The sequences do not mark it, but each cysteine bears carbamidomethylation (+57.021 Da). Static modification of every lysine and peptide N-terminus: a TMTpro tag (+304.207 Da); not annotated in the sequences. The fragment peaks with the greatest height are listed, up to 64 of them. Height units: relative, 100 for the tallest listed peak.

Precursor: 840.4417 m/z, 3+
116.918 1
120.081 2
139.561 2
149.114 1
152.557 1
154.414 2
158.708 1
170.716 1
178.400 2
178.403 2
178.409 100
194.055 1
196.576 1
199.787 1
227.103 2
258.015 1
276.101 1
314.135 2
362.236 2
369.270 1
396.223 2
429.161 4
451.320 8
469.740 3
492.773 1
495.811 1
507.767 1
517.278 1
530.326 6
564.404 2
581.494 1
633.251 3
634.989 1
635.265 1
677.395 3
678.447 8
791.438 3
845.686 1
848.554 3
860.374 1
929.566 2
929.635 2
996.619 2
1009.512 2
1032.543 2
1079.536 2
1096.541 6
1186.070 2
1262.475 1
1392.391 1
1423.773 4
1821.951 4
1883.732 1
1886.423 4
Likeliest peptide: GPAFNM[+15.9949]ASPESDFGINLK
P(correct): 99%
Mods: oxidation on M6; Theoretical neutral mass: 2518.3023 Da; Error: +0.4 ppm; Share of listed intensity explained: 29%; Cleavages seen: 10 of 17; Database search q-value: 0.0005; Protein's organism: Homo sapiens
Ions assigned:
120.081,F immonium
314.135,int. SPE
362.236,b1
429.161,int. PESD
451.320,y1
530.326,b3
564.404,y2
633.251,int. PESDFG
677.395,b4
678.447,y3
791.438,b5
848.554,y5
1009.512,b7
1032.543,b8-CH4SO
1079.536,y17++
1096.541,b8
1423.773,y10

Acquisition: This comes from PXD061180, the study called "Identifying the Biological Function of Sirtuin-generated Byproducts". Sample origin: Homo sapiens. Sample conditions: strain: HCT116; material: cell lysate; extract: soluble fraction after 48-58 °C heat gradient; multiplexed treatments: water control, O-acetyl-ADP-ribose, ADP-ribose, nicotinamide, NAD, AMP (1 mM each). Cleavage enzyme: trypsin. Instrument: Orbitrap Fusion Lumos, HCD.